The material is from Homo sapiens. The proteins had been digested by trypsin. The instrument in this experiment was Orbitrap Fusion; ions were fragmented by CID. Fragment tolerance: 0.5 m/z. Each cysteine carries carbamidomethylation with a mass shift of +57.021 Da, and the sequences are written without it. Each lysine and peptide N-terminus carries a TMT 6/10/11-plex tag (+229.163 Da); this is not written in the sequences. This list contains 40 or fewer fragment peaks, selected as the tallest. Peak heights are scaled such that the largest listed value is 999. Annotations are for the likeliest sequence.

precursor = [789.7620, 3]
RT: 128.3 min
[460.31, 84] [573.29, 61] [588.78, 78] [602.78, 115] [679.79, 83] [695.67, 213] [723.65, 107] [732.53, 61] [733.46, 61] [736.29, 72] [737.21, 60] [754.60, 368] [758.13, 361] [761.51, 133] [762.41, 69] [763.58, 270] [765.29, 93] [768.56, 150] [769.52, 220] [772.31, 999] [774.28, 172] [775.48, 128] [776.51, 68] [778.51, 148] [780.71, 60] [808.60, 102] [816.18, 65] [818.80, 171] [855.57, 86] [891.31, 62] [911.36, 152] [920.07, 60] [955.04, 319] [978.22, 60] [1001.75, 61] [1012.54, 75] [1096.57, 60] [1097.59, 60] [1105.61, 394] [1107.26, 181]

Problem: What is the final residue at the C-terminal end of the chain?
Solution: R, that is, arginine.

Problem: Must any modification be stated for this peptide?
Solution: Negative.

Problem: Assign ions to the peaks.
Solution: 732.53 y(6) | 761.51 y(11)²⁺ | 911.36 y(13)²⁺ +WL | 460.31 b(2) +DD | 602.78 b(6)²⁺ | 695.67 b(8)²⁺ +GE | 818.80 b(10)²⁺ +FV

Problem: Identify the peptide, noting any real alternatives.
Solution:
1) DDSWLKGEFVTTVQQR	0.99

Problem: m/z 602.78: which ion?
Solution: For m/z 602.78, the assignment is b(6)²⁺: the first 6 residues (DDSWLK), charge 2+.

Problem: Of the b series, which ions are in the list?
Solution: b2, b6, b8 and b10.

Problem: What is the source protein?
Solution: Malate dehydrogenase, cytoplasmic (MDH1, P40925), residues 215 to 230.